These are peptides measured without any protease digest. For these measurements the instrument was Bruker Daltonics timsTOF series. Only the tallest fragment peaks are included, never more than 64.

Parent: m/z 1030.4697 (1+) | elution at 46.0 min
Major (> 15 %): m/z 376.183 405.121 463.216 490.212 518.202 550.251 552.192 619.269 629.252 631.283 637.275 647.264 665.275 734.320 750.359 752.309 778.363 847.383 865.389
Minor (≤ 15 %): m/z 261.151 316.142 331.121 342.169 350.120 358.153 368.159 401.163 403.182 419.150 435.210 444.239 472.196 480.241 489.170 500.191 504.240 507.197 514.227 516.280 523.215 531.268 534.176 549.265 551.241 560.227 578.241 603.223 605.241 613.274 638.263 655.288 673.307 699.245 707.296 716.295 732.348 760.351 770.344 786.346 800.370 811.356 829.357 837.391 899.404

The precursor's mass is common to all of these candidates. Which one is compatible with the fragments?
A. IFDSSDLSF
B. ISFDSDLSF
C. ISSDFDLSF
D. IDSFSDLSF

Answer: A
Matching the b and y ions to the spectrum gives 8 for A, 5 for B, 5 for C and 6 for D.

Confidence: 0.99
Matched peaks:
261.151	b2
376.183	b3
403.182	internal-SSDL
405.121	internal-DSSD
463.216	b4
550.251	b5
637.275	y6-H2O
647.264	b6-H2O
655.288	y6
665.275	b6
750.359	a7
752.309	y7-H2O
760.351	b7-H2O
778.363	b7
837.391	a8
847.383	b8-H2O
865.389	b8